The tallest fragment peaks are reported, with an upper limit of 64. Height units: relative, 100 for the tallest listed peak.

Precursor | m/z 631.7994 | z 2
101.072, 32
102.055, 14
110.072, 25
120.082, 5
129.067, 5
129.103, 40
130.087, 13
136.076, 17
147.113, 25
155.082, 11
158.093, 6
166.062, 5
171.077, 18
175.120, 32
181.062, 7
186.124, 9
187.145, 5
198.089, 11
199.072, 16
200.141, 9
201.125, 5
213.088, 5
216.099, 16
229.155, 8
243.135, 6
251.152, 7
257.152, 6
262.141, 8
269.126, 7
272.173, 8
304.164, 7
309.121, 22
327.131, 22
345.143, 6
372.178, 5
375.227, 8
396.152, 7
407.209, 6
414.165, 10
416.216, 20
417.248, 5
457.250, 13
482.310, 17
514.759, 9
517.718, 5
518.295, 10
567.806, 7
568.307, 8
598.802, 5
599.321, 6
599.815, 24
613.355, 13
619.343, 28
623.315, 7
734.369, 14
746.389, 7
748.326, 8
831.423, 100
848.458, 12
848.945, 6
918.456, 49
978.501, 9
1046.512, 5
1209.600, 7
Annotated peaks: 175.120 [y1], 304.164 [y2], 417.248 [y3], 518.295 [y4], 619.343 [y5], 734.369 [y6], 831.423 [y7], 416.216 [y7²⁺], 918.456 [y8], 1046.512 [y9], 345.143 [b3], 158.093 [y1-NH3], 407.209 [y7-H2O²⁺], 514.759 [y9-H2O²⁺], 199.072 [b2-H2O], 327.131 [b3-H2O], 414.165 [b4-H2O], 102.055 [a1], 198.089 [SQ-H2O internal], 213.088 [PD internal], 216.099 [SQ internal], 243.135 [IQ[Deamidated] internal], 101.072 [Q immonium]
Call: ESQSPDTTIQ[Deamidated]R
Probability correct: 0.99
Formula: C50H83N15O23; Theoretical neutral mass: 1261.5786 Da; Source protein: Transportin-1 (TNPO1, Q92973); Measured neutral mass: 1261.584 Da; Order not fixed by the main ion series: E1-S2

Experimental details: The sample material stems from Homo sapiens. Experimental condition: material: cell line; strain: A2780. The digestion used trypsin. Fragmentation: HCD.